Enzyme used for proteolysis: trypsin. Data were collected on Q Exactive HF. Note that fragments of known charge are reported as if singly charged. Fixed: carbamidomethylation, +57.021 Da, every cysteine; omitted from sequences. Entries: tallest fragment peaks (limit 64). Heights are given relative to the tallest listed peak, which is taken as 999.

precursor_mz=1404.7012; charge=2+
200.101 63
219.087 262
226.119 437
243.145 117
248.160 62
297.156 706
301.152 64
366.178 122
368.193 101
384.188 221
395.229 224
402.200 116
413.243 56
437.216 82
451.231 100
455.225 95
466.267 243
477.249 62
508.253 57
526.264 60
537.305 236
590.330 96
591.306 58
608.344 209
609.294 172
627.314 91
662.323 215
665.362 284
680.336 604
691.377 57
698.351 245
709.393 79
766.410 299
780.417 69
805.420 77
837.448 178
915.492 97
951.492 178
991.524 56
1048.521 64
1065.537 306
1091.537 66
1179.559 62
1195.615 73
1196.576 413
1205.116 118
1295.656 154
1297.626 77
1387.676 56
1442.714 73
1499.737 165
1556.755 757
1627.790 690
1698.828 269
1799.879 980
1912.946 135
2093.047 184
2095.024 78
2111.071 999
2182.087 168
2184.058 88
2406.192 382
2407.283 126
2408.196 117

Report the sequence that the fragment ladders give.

In neutral form, the 2+ precursor at m/z 1404.7012 has a mass of 2807.388 Da.

y ions: C-terminus first, starting mass water plus a proton (19.018):
y2 248.160: +229.142 = a gap, perhaps K + T
y3 395.229: +147.069 = F
y4 466.267: +71.038 = A
y5 537.305: +71.038 = A
y6 608.344: +71.039 = A
y7 665.362: +57.018 = G
y8 766.410: +101.048 = T
y9 837.448: +71.038 = A
y10 951.492: +114.044 = N
y11 1065.537: +114.045 = N
y12 1196.576: +131.039 = M
y13 1295.656: +99.080 = V
y14 1442.714: +147.058 = F
y15 1499.737: +57.023 = G
y16 1556.755: +57.018 = G
y17 1627.790: +71.035 = A
y18 1698.828: +71.038 = A
y19 1799.879: +101.051 = T
y20 1912.946: +113.067 = L/I
y ion 2182.087: +269.141 = an unresolved gap
Remaining mass between the last y ion and MH+: 626.31 = an unresolved gap

From the N-terminus, the b series, with one proton (1.007) as its origin:
b ion 301.152: +300.145 = an unresolved gap
b ion 402.200: +101.048 = T
b ion 627.314: +225.114 = a gap, perhaps P + Q
b ion 698.351: +71.037 = A

Given the precursor mass, the b ion at 698.351 and the y ion at 1912.946 break bonds that are 198.11 apart: a gap, perhaps P + T

What the steps support is <gap 300.145>T<gap 225.114>A<gap 198.11>LTAAGGFVMNNATGAAAF<gap 229.142>; they leave the rest open. Mass does not tell L from I, so L stands for either.

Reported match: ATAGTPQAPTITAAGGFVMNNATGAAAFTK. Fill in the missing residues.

- ATAG: calculated 300.143, observed 300.145
- PQ: calculated 225.111, observed 225.114
- PT: calculated 198.100, observed 198.11
- TK: calculated 229.143, observed 229.142
Peptide mass: 2807.391 Da (calculated).

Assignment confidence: 0.99
Peak annotations: 248.160 is y2; 395.229 is y3; 466.267 is y4; 537.305 is y5; 608.344 is y6; 665.362 is y7; 766.410 is y8; 837.448 is y9; 951.492 is y10; 1065.537 is y11; 1196.576 is y12; 1295.656 is y13; 1442.714 is y14; 1499.737 is y15; 1556.755 is y16; 1627.790 is y17; 1698.828 is y18; 1799.879 is y19; 1912.946 is y20; 2111.071 is y22; 2182.087 is y23; 301.152 is b4; 402.200 is b5; 627.314 is b7; 698.351 is b8; 590.330 is y6-H2O; 1048.521 is y11-NH3; 1179.559 is y12-NH3; 2093.047 is y22-H2O; 226.119 is b3-H2O; 384.188 is b5-H2O; 609.294 is b7-H2O; 680.336 is b8-H2O; 991.524 is b11-H2O; 2184.058 is b24-NH3; 200.101 is internal QA; 297.156 is internal PQA; 413.243 is internal PTIT